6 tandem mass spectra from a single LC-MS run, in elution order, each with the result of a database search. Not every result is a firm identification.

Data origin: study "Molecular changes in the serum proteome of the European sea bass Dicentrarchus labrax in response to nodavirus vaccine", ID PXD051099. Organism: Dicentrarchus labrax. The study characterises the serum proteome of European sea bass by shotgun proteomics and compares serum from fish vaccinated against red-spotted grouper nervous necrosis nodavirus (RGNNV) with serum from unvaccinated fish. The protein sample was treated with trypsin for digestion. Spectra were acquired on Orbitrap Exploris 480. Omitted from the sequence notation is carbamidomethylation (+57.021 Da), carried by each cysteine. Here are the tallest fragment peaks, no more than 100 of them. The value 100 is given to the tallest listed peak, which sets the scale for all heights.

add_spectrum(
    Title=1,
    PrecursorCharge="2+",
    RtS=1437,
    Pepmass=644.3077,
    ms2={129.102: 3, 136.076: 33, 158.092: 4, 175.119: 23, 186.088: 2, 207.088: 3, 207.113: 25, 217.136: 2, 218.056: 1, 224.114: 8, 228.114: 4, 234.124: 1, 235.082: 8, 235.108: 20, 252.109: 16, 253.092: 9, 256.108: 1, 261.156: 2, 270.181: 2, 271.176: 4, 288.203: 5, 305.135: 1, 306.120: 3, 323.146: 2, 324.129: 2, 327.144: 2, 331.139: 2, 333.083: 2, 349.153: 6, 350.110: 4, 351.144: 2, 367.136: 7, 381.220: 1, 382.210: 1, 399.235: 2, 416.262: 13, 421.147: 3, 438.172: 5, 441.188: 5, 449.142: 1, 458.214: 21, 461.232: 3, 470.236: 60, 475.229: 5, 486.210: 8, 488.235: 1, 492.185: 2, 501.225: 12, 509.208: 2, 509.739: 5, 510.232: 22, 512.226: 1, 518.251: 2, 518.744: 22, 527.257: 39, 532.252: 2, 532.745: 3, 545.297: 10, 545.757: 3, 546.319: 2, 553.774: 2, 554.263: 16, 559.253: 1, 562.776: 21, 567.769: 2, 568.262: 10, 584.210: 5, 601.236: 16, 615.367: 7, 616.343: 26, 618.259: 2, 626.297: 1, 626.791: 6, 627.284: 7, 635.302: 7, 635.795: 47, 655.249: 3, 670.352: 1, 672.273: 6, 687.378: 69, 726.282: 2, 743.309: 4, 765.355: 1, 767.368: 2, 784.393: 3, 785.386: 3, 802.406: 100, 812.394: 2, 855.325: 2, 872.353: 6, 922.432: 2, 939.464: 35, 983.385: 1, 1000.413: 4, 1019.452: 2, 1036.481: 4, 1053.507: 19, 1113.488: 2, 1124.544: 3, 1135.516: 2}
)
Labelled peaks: 175.119 is y1 +R, 288.203 is y2 +L, 416.262 is y3 +Q, 616.343 is y5 +AE, 687.378 is y6 +A, 802.406 is y7 +D, 939.464 is y8 +H, 470.236 is y8^2, 1053.507 is y9 +N, 527.257 is y9^2, 1124.544 is y10 +A, 562.776 is y10^2, 235.108 is b2 +YA, 349.153 is b3 +N, 486.210 is b4 +H, 601.236 is b5 +D, 672.273 is b6 +A, 743.309 is b7 +A, 872.353 is b8 +E, 1000.413 is b9 +Q, 1113.488 is b10 +L, 158.092 is y1-NH3, 271.176 is y2-NH3, 399.235 is y3-NH3, 670.352 is y6-NH3, 784.393 is y7-H2O, 785.386 is y7-NH3, 922.432 is y8-NH3, 461.232 is y8-H2O^2, 1036.481 is y9-NH3, 518.251 is y9-H2O^2, 518.744 is y9-NH3^2, 553.774 is y10-H2O^2, 554.263 is y10-NH3^2, 331.139 is b3-H2O, 584.210 is b5-NH3, 655.249 is b6-NH3, 726.282 is b7-NH3, 855.325 is b8-NH3, 983.385 is b9-NH3, 207.113 is a2, 458.214 is a4, 635.302 is parent-H2O^2, 635.795 is parent-NH3^2, 186.088 is int(AN), 224.114 is int(NH-CO), 252.109 is int(NH), 253.092 is int(HD), 323.146 is int(ANH), 324.129 is int(HDA), 367.136 is int(NHD), 438.172 is int(ANHD), 136.076 is imm Y
Interpretation: YANHDAAEQLR
Conf.: 99%
Lower-ranked matches: none found
Chemical formula: C54H82N18O19 | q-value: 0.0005 | Specificity: one end was not made by the enzyme

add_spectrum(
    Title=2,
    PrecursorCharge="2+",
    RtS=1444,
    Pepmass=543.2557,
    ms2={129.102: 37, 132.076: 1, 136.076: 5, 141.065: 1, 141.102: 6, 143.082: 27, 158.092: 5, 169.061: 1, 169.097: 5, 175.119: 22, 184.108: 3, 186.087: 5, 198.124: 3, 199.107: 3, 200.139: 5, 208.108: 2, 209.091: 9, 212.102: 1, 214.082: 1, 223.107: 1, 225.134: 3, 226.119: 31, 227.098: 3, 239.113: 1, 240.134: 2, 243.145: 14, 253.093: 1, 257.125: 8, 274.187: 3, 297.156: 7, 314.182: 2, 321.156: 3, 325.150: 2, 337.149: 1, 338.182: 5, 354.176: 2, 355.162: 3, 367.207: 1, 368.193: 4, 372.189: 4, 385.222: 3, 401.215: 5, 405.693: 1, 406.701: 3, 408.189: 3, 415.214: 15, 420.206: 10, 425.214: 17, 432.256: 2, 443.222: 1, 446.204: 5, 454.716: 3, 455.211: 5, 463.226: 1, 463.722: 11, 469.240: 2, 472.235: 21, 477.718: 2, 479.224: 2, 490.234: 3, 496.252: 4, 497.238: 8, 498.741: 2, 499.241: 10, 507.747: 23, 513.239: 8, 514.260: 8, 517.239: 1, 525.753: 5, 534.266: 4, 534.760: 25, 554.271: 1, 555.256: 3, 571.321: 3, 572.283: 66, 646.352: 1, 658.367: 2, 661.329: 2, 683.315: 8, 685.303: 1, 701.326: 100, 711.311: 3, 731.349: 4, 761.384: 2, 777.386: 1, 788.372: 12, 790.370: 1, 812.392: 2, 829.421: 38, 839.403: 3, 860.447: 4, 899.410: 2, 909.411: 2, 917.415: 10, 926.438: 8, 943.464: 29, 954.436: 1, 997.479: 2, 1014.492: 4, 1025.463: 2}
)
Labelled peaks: 175.119 is y1 +R, 401.215 is y3 +PE, 571.321 is y5 +GL, 731.349 is y6 +C, 788.372 is y7 +G, 917.415 is y8 +E, 169.097 is b2 +AP, 355.162 is b4 +EG, 685.303 is b7 +CGL, 158.092 is y1-NH3, 899.410 is y8-H2O, 337.149 is b4-H2O, 141.102 is a2
Interpretation: APEGCGLPER
Conf.: 90%
Lower-ranked matches: none found
Chemical formula: C44H72N14O16S | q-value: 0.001 | Specificity: one end was not made by the enzyme

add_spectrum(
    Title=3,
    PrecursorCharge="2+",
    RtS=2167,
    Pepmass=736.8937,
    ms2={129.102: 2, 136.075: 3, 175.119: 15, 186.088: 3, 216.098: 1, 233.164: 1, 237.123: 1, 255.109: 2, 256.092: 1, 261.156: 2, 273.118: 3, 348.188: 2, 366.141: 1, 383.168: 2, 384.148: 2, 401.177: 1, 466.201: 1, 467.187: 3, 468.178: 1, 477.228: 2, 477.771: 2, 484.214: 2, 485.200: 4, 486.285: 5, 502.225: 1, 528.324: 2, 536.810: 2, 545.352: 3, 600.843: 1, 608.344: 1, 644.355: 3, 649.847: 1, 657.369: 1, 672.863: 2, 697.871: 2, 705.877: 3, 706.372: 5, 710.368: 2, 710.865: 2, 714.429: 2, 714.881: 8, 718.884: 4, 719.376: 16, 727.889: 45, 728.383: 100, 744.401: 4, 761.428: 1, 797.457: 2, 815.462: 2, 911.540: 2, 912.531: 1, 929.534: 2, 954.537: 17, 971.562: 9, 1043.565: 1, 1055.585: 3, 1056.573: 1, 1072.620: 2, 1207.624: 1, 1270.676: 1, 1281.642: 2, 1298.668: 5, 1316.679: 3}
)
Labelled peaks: 175.119 is y1 +R, 545.352 is y4 +TLR, 761.428 is y6 +SE, 971.562 is y8 +PL, 486.285 is y8^2, 1072.620 is y9 +T, 536.810 is y9^2, 600.843 is y10^2 +Q, 644.355 is y11^2 +S, 672.863 is y12^2 +G, 186.088 is b2 +QG, 273.118 is b3 +S, 401.177 is b4 +Q, 502.225 is b5 +T, 1298.668 is b12, 649.847 is b12^2, 528.324 is y4-NH3, 657.369 is y5-NH3, 744.401 is y6-NH3, 954.537 is y8-NH3, 477.771 is y8-NH3^2, 1055.585 is y9-NH3, 1270.676 is y11-NH3, 255.109 is b3-H2O, 256.092 is b3-NH3, 383.168 is b4-H2O, 384.148 is b4-NH3, 484.214 is b5-H2O, 485.200 is b5-NH3, 1281.642 is b12-NH3, 727.889 is parent-H2O^2, 728.383 is parent-NH3^2, 216.098 is int(SQ)
Interpretation: QGSQTPLSETLRR
Conf.: 99%
Lower-ranked matches: none found
Chemical formula: C60H105N21O22 | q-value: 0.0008 | Specificity: one end was not made by the enzyme

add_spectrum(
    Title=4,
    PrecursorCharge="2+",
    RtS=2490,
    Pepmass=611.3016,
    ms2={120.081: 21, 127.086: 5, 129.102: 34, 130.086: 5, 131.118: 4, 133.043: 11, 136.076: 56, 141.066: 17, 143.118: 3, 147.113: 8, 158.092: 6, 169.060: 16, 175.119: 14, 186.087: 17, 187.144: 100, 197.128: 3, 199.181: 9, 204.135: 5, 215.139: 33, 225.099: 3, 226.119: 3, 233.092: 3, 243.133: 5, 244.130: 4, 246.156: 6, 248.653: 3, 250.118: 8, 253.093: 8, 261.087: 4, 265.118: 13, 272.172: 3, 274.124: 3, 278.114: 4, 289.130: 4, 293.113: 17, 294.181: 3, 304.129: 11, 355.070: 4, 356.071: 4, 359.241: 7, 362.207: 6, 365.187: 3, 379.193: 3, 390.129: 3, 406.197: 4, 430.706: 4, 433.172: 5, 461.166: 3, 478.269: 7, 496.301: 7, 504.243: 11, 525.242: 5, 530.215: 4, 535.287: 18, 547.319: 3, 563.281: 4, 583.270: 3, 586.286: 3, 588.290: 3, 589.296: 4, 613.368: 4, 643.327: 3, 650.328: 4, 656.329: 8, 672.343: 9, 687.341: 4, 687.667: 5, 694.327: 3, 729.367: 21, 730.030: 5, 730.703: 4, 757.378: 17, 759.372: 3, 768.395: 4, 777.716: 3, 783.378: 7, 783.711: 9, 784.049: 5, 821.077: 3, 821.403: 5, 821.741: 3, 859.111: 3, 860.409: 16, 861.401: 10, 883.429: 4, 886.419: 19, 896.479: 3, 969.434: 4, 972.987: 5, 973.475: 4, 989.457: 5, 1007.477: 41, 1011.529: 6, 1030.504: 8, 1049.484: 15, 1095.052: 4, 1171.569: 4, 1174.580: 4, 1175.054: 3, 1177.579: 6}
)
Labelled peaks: 147.113 is y1 +K, 294.181 is y2 +F, 478.269 is y4 +PS, 535.287 is y5 +G, 672.343 is y6 +H, 729.367 is y7 +G, 365.187 is y7^2, 860.409 is y8 +M, 430.706 is y8^2, 1007.477 is y9 +F, 504.243 is y9^2, 215.139 is b2 +TI, 362.207 is b3 +F, 129.102 is y1-H2O, 130.086 is y1-NH3, 989.457 is y9-H2O, 197.128 is b2-H2O, 187.144 is a2, 120.081 is imm F
Interpretation: TIFMGHGPSFK
Conf.: 90%
Lower-ranked matches: none found
Chemical formula: C57H84N14O14S | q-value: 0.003

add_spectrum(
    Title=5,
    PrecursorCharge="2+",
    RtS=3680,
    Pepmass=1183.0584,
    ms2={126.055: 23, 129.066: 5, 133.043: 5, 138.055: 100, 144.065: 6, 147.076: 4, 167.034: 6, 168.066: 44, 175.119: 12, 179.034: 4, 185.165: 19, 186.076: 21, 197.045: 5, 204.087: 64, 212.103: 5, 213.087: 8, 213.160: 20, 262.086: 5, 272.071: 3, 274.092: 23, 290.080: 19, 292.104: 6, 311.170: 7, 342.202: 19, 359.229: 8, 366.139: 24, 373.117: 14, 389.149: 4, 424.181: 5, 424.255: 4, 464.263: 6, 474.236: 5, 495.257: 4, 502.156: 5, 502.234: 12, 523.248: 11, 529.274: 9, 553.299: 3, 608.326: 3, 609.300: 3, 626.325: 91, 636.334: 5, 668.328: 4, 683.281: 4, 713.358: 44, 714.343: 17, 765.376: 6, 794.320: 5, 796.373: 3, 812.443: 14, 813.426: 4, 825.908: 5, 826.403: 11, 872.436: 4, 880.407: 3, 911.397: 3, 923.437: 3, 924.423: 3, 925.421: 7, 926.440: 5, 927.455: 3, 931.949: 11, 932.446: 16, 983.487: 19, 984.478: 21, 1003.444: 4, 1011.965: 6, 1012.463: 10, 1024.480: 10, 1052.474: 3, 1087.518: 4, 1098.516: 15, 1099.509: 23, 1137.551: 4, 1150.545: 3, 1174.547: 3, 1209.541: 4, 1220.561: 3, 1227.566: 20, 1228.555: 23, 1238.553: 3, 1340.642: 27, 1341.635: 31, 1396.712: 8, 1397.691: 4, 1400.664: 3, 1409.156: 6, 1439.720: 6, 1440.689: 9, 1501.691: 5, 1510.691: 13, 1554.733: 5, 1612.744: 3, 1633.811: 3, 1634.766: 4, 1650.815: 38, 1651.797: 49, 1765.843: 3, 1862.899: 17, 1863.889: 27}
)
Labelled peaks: 175.119 is y1 +R, 529.274 is y4 +PQE, 626.325 is y5 +P, 713.358 is y6 +S, 927.455 is y8 +N(deam)V, 984.478 is y9 +G, 1098.516 is y10 +N, 1227.566 is y11 +E, 1340.642 is y12 +L, 1439.720 is y13 +V, 1650.815 is y15 +PN, 825.908 is y15^2, 1765.843 is y16 +D, 1862.899 is y17 +P, 931.949 is y17^2, 1011.965 is y18^2 +C, 213.160 is b2 +IV, 342.202 is b3 +E, 502.234 is b4 +C, 925.421 is b8, 1024.480 is b9 +V, 1137.551 is b10 +L, 609.300 is y5-NH3, 1209.541 is y11-H2O, 923.437 is y17-NH3^2, 1003.444 is y18-NH3^2, 185.165 is a2, 474.236 is a4, 311.170 is int(PNV), 373.117 is int(CPD), 389.149 is int(VEC), 424.181 is int(PDPN), 424.255 is int(PNVL), 523.248 is int(PDPNV), 553.299 is int(PNVLE), 636.334 is int(PDPNVL), 133.043 is imm C(cam), 826.403 is y15^2 iso1, 932.446 is y17^2 iso1, 1012.463 is y18^2 iso1, 1341.635 is y12 iso1, 1863.889 is y17 iso1
Interpretation: IVECPDPNVLENGN(deam)VSPPQER selected as M+1
Conf.: 45%
Lower-ranked matches: IVECPDPNVLEN(deam)GNVSPPQER selected as M+1 (confidence 45%)

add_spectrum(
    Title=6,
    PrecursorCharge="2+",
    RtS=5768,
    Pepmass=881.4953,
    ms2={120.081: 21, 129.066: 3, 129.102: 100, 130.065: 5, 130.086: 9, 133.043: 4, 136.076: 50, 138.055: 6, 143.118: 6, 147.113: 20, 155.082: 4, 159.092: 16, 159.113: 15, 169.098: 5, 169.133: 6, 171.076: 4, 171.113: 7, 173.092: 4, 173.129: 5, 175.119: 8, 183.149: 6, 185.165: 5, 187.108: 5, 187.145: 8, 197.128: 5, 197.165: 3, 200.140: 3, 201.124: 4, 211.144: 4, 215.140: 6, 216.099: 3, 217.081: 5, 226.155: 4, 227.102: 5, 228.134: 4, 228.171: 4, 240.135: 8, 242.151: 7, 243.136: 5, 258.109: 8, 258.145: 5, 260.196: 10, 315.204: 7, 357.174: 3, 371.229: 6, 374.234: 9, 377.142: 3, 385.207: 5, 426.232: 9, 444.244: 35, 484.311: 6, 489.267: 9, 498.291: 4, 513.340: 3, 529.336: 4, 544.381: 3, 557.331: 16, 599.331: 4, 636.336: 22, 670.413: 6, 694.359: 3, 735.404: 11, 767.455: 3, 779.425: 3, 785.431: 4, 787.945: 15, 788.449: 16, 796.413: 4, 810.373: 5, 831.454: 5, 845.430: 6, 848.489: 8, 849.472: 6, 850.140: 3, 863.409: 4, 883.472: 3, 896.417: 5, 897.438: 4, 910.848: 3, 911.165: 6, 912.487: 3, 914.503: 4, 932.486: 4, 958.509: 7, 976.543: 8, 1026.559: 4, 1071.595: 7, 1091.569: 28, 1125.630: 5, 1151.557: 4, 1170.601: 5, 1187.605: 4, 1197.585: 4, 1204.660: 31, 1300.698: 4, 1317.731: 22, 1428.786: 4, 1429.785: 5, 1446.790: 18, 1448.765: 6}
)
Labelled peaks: 147.113 is y1 +K, 260.196 is y2 +L, 374.234 is y3 +N, 489.267 is y4 +D, 636.336 is y5 +F, 735.404 is y6 +V, 848.489 is y7 +L, 976.543 is y8 +Q, 1091.569 is y9 +D, 1204.660 is y10 +I, 1317.731 is y11 +I, 1446.790 is y12 +E, 787.945 is y13^2 +K, 187.108 is b2 +SV, 315.204 is b3 +K, 444.244 is b4 +E, 557.331 is b5 +I, 670.413 is b6 +I, 785.431 is b7 +D, 129.102 is y1-H2O, 130.086 is y1-NH3, 831.454 is y7-NH3, 1300.698 is y11-NH3, 1428.786 is y12-H2O, 779.425 is y13-NH3^2, 169.098 is b2-H2O, 426.232 is b4-H2O, 159.113 is a2, 529.336 is a5, 200.140 is int(NL-CO), 215.140 is int(EI-CO), 228.134 is int(NL), 228.171 is int(VK), 240.135 is int(KE-H2O), 242.151 is int(QL), 243.136 is int(EI), 258.145 is int(KE), 371.229 is int(KEI), 484.311 is int(KEII), 120.081 is imm F, 788.449 is y13^2 iso1, 1429.785 is y12-H2O iso1
Interpretation: SVKEIIDQLVFDNLK selected as M+1
Conf.: 99%
Lower-ranked matches: none found
Chemical formula: C80H133N19O25 | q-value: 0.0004